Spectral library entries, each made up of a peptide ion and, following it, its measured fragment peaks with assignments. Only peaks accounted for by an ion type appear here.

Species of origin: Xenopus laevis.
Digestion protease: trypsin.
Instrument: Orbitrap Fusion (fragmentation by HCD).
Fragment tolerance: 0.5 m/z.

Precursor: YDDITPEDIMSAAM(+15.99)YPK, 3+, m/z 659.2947
129.16 -- 0.215 = y1-18
136.07 -- 0.657 = immonium Y
147.05 -- 0.277 = y1
227.12 -- 0.361 = y2-17
244.10 -- 0.568 = y2
279.14 -- 0.214 = b2
394.04 -- 0.556 = b3
407.29 -- 0.262 = y3
507.15 -- 0.137 = b4
554.12 -- 0.161 = y4
590.24 -- 0.165 = b5-18
608.22 -- 0.552 = b5
625.23 -- 0.571 = y5
696.33 -- 0.396 = y6
783.35 -- 1.000 = y7
784.30 -- 0.468 = y7 iso1
914.39 -- 0.680 = y8
949.38 -- 0.487 = b8
950.36 -- 0.171 = b8 iso1
1062.48 -- 0.108 = b9
1142.56 -- 0.075 = y10
1280.51 -- 0.102 = b11
Chance of being right: 99%

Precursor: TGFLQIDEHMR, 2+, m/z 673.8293
159.09 -- 0.332 = b2
175.18 -- 0.410 = y1
306.16 -- 1.000 = y2 or b3
391.21 -- 0.131 = a4
426.22 -- 0.174 = y3-17
443.30 -- 0.285 = y3
521.41 -- 0.159 = y8(2+) or b9(2+)
572.22 -- 0.486 = y4
573.21 -- 0.220 = y4 iso1
687.28 -- 0.612 = y5
688.22 -- 0.260 = y5 iso1
800.32 -- 0.843 = y6
801.35 -- 0.314 = y6 iso1
911.40 -- 0.342 = y7-17
912.42 -- 0.157 = y7-17 iso1
928.38 -- 0.966 = y7
929.39 -- 0.636 = y7 iso1
1041.42 -- 0.456 = y8
1188.47 -- 0.069 = y9
Chance of being right: 99%

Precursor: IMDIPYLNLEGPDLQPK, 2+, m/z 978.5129
129.12 -- 0.506 = y1-18
136.09 -- 0.251 = immonium Y
217.17 -- 0.297 = a2
226.05 -- 0.193 = y2-18
244.09 -- 0.214 = y2
245.19 -- 0.236 = b2
360.11 -- 1.000 = b3
361.17 -- 0.214 = b3 iso1
697.41 -- 0.189 = y6
754.41 -- 0.326 = y7
883.50 -- 0.403 = y8
996.51 -- 0.325 = y9
1110.59 -- 0.307 = y10
1223.73 -- 0.172 = y11
1231.64 -- 0.179 = a11
1483.72 -- 0.940 = y13
1484.77 -- 0.432 = y13 iso1
Chance of being right: 99%

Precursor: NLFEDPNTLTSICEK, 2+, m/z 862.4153
120.22 -- 0.123 = immonium F
129.20 -- 0.111 = y1-18
147.10 -- 0.086 = y1
200.14 -- 1.000 = a2
228.11 -- 0.478 = b2
375.18 -- 0.370 = b3
379.11 -- 0.123 = y3
487.23 -- 0.044 = b4-17
492.16 -- 0.060 = y4
553.44 -- 0.089 = y10(2+)
579.27 -- 0.144 = y5
580.28 -- 0.057 = y5 iso1
601.37 -- 0.056 = b5-18
619.36 -- 0.073 = b5
680.27 -- 0.195 = y6
681.33 -- 0.068 = y6 iso1
793.30 -- 0.100 = y7
830.35 -- 0.051 = b7
894.40 -- 0.077 = y8
1008.47 -- 0.071 = y9
1087.48 -- 0.050 = y10-18
1088.51 -- 0.093 = y10-17
1105.47 -- 0.802 = y10
1106.49 -- 0.408 = y10 iso1
1203.57 -- 0.055 = y11-17
1220.58 -- 0.329 = y11
1221.60 -- 0.125 = y11 iso1
1331.64 -- 0.082 = y12-18
1349.59 -- 0.278 = y12
1350.59 -- 0.177 = y12 iso1
1496.64 -- 0.183 = y13
1497.63 -- 0.163 = y13 iso1
Chance of being right: 99%

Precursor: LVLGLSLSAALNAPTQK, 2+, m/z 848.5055
129.10 -- 0.726 = y1-18
185.05 -- 0.597 = a2
213.18 -- 0.827 = b2
355.28 -- 0.270 = a4
383.20 -- 0.509 = b4
473.19 -- 0.806 = y4
474.18 -- 0.281 = y4 iso1
544.30 -- 0.461 = y5
583.34 -- 0.312 = b6
658.41 -- 0.221 = y6
771.38 -- 0.430 = y7
842.42 -- 0.357 = y8
843.55 -- 0.249 = y8 iso1
913.51 -- 0.665 = y9
914.44 -- 0.228 = y9 iso1
1000.49 -- 0.936 = y10
1001.52 -- 0.563 = y10 iso1
1113.67 -- 0.354 = y11
1114.58 -- 0.231 = y11 iso1
1200.68 -- 1.000 = y12
1201.58 -- 0.474 = y12 iso1
1370.82 -- 0.373 = y14
1371.70 -- 0.216 = y14 iso1
1483.86 -- 0.261 = y15
Chance of being right: 99%

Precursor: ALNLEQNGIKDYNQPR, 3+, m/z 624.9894
157.12 -- 1.000 = a2 or y1-18
175.18 -- 0.504 = y1
185.07 -- 0.468 = b2
394.33 -- 0.321 = b4-18
677.27 -- 0.261 = y5
731.51 -- 0.868 = y12(2+)
788.22 -- 0.406 = y13(2+)
792.44 -- 0.381 = y6
844.94 -- 0.740 = y14(2+)
920.40 -- 0.468 = y7
921.50 -- 0.156 = y7 iso1
1090.59 -- 0.165 = y9
1091.67 -- 0.108 = y9 iso1
1204.61 -- 0.114 = y10
1332.66 -- 0.061 = y11
1461.75 -- 0.059 = y12
Chance of being right: 99%